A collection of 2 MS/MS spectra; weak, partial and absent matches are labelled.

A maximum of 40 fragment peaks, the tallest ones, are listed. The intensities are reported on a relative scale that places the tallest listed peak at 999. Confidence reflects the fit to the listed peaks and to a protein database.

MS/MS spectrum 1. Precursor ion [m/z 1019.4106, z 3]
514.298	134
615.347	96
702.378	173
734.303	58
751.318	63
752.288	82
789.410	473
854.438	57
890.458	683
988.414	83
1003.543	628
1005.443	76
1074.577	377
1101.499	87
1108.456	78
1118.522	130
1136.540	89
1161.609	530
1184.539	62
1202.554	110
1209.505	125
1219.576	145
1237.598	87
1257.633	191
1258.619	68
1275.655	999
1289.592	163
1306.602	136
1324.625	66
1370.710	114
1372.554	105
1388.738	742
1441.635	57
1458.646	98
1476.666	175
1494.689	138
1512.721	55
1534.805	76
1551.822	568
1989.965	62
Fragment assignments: 751.318 = y6, 1108.456 = y9, 1209.505 = y10, 1372.554 = y11
Proposed peptide: MMNQPM(ox)STM(ox)NEEEVYTDEINSEDMR
Confidence in the match: 0.15
Other candidates: MM(ox)NQPM(ox)STMNEEEVYTDEINSEDMR [0.15]; MM(ox)NQPMSTM(ox)NEEEVYTDEINSEDMR [0.10]; M(ox)MNQPM(ox)STMNEEEVYTDEINSEDMR [0.05]
Same sequence; the site is what is uncertain.

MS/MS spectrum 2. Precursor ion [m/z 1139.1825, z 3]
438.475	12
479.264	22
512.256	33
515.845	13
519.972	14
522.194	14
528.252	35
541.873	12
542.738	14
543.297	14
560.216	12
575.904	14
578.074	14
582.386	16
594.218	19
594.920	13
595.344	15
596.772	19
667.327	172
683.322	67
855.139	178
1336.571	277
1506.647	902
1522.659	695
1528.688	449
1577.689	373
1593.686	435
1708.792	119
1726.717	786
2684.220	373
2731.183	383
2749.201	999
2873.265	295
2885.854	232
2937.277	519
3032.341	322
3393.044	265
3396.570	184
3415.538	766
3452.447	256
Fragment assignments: 479.264 = b4, 528.252 = y4, 596.772 = b11-H2O^2, 667.327 = b6, 1336.571 = y10, 2731.183 = y24-H2O, 2749.201 = y24, 2873.265 = y26-CH4SO, 2937.277 = y26, 3415.538 = precursor
Proposed peptide: LLHDGMPSTEENLKDAAAGENYEWTDM(ox)YAK
Confidence in the match: 0.55

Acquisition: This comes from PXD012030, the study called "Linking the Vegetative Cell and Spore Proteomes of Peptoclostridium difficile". Sample: Clostridioides difficile 630. Recorded for this sample: strain: 630; method: 15N metabolic labelling; ZIC-HILIC fractionation; nanoLC FT-ICR MS/MS. Digestion of the proteins employed trypsin.